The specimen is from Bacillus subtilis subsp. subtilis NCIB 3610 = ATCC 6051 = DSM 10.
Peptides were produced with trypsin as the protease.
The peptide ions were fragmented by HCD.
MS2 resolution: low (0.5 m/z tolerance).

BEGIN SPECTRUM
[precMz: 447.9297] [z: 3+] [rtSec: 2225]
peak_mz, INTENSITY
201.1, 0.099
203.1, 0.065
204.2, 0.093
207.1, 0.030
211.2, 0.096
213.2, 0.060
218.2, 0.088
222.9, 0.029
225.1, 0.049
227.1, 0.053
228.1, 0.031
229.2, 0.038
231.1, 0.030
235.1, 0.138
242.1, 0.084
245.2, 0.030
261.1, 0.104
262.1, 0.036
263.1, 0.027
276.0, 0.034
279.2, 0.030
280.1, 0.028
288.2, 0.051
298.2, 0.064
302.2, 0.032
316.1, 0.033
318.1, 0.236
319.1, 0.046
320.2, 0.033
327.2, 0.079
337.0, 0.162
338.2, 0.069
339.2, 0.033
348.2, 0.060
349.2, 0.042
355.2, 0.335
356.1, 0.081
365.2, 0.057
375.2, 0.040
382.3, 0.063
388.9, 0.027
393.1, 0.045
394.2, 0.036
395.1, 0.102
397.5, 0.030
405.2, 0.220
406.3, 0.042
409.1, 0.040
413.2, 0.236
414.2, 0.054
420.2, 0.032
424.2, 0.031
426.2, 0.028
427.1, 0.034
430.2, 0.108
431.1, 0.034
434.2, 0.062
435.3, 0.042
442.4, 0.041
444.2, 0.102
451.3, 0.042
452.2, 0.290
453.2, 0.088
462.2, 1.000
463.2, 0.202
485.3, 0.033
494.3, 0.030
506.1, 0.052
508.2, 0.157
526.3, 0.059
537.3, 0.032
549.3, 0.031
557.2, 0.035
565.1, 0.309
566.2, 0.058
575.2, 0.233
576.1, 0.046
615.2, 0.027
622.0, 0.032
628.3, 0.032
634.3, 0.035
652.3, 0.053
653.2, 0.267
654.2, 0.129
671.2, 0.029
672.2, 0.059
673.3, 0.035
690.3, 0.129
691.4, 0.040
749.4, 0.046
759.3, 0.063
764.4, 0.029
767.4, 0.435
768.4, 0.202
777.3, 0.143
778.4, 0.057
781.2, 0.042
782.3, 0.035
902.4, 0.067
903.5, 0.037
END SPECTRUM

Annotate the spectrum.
{"y6": 462.2, "b7": 767.4, "b3": 355.2, "b4": 452.2, "y4": 318.1, "y7": 575.2, "y5": 405.2, "b7 isotope": 768.4, "y6 isotope": 463.2, "y9": 777.3, "y8": 690.3, "y3": 261.1, "y6-H2O": 444.2, "y2": 204.2, "b4 isotope": 453.2, "b2": 242.1, "b3 isotope": 356.1, "y9 isotope": 778.4, "b6": 652.3, "y7 isotope": 576.1, "y5 isotope": 406.3, "y8 isotope": 691.4}

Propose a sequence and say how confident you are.
KLLPLSDLGSGGGK, very high, 99%

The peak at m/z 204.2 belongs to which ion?
m/z 204.2 is y2: the last 2 residues (GK), charge 1+.

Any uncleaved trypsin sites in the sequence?
The chain stayed uncut after K1, which makes 1.

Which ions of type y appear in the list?
y2, y3, y4, y5, y6, y7, y8 and y9.